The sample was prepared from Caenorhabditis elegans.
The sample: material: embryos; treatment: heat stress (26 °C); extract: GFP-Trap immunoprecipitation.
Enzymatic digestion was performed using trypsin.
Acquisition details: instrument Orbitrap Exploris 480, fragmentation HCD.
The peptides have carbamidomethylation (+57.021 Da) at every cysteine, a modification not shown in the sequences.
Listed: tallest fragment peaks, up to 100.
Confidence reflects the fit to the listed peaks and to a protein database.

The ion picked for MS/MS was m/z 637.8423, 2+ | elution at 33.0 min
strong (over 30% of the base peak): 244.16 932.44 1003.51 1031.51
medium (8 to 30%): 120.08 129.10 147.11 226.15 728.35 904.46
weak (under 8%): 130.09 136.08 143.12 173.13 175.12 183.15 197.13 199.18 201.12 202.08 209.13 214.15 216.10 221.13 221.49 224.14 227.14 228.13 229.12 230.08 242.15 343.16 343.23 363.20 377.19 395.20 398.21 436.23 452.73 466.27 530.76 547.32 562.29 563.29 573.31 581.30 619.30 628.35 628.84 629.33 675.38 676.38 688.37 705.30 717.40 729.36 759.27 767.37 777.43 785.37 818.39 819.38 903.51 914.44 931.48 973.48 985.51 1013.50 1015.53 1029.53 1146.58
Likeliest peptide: EVDRIDGFVPK
Conf.: firm
Matched intensity: 76%
Backbone bonds with an ion: 8 of 10
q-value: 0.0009
From protein: Glutaredoxin 3 (glrx-3, H2KZJ5)
Location: 85-95
Taxon: Caenorhabditis elegans
Measured neutral mass: 1273.670 Da
Order not shown by the fragments: R4-D6
Marked peaks: {"244.16": "y2", "1031.51": "b9", "1003.51": "a9", "932.44": "b8", "129.10": "y1-H2O", "226.15": "y2-H2O", "147.11": "y1", "728.35": "b6", "120.08": "Imm-F", "785.37": "b7", "1013.50": "b9-H2O", "201.12": "a2", "130.09": "y1-NH3", "629.33": "p-NH3^2", "343.23": "y3", "547.32": "y5", "466.27": "y8^2", "197.13": "VP internal", "573.31": "y10^2", "767.37": "b7-H2O", "229.12": "b2", "1029.53": "y9-NH3", "227.14": "y2-NH3"}